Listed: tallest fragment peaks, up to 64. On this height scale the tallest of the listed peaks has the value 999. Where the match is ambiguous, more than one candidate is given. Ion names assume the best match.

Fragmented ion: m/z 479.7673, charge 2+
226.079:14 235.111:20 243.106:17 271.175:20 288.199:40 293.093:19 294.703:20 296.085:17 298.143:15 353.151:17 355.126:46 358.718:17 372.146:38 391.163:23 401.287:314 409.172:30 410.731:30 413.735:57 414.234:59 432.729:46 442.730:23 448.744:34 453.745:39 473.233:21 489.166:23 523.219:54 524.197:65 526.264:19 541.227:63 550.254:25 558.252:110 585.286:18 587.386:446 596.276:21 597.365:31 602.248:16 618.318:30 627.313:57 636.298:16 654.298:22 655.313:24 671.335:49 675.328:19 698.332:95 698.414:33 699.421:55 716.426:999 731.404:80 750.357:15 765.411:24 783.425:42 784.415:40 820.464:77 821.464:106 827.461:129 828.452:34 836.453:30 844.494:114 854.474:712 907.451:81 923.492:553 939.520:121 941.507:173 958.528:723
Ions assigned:
mz,ion
226.079,b2-NH3+
243.106,b2+
271.175,y2-NH3+
288.199,y2+
355.126,b3-NH3+
358.718,y5++
372.146,b3+
401.287,y3+
413.735,y6-H2O++
414.234,y6-NH3++
541.227,b4-NH3+
558.252,b4+
587.386,y4+
654.298,b5-NH3+
671.335,b5+
698.414,y5-H2O+
716.426,y5+
784.415,b6+
827.461,y6-NH3+
844.494,y6+
958.528,precursor+
Potential peptides:
  NQEK(cm)ILR (prob. 75%)
  none of these (prob. 25%)

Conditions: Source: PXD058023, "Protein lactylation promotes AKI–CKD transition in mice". The sample analysed here came from Mus musculus. Conditions of this sample: material: kidney. The protein sample was treated with trypsin for digestion. These spectra were measured on timsTOF Pro. Fragment m/z values are singly charged equivalents where a charge could be assigned, and as recorded otherwise.